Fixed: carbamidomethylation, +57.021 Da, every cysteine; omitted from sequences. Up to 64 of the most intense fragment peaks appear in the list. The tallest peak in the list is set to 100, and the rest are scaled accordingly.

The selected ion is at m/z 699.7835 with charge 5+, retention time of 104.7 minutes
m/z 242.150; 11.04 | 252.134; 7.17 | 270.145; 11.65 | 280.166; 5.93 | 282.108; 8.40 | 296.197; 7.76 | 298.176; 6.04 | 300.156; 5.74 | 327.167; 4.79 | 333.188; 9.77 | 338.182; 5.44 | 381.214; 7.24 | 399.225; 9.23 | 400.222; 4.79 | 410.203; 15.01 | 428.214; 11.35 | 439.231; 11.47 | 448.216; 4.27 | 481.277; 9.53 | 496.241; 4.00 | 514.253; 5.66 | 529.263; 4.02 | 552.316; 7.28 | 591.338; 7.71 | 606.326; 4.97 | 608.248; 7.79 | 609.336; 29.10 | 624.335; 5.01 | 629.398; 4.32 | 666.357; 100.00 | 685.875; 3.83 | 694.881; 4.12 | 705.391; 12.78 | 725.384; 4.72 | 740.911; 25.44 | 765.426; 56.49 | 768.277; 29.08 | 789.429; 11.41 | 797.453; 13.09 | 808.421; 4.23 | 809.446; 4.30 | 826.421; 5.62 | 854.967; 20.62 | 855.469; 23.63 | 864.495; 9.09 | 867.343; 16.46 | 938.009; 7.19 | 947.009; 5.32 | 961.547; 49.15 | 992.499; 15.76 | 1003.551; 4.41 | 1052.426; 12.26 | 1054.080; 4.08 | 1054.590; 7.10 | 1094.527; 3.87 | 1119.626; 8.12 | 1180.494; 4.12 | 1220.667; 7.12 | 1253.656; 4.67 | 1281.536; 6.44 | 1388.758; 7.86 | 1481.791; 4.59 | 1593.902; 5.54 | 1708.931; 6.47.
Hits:
* VKKPIHLSYDIDAIDPSITPATGTPVVGGLTYR	0.99
Molecular formula: C159H256N40O48
Error: -0.3 ppm
Explained intensity: 70%
Cleavages seen: 18 of 32
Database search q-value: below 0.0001
Species: Dicentrarchus labrax
Precursor neutral mass: 3493.881 Da
Order not fixed by the main ion series: V1-D10, I11-D12, P16-S17, P20-A21, G23-T24, Y32-R33
Peak labels:
252.134: internal TPA-H2O
270.145: internal TPA
280.166: internal PSI-H2O
296.197: internal PVV
298.176: internal PSI
300.156: internal IDA
327.167: internal PATG
338.182: y2+
399.225: internal PSIT
428.214: internal PATGT
439.231: y3+
481.277: y9++
552.316: y4+
591.338: b10++
609.336: y5+
666.357: y6+
685.875: y14-H2O++
694.881: y14++
705.391: b12++
740.911: b13++
765.426: y7+
797.453: b14++
854.967: b15++
855.469: b15++ iso1
864.495: y8+
938.009: b17-H2O++
947.009: b17++
961.547: y9+
1003.551: b18++
1054.080: b19++
1054.590: b19++ iso1
1119.626: y11+
1220.667: y12+
1388.758: y14+
1593.902: b14+
1708.931: b15+

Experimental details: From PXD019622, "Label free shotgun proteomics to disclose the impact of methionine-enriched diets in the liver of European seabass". This sample is of Dicentrarchus labrax origin. The sample: material: liver; time: 85 days of feeding. The protease here was trypsin. The experiment used Q Exactive as its mass spectrometer.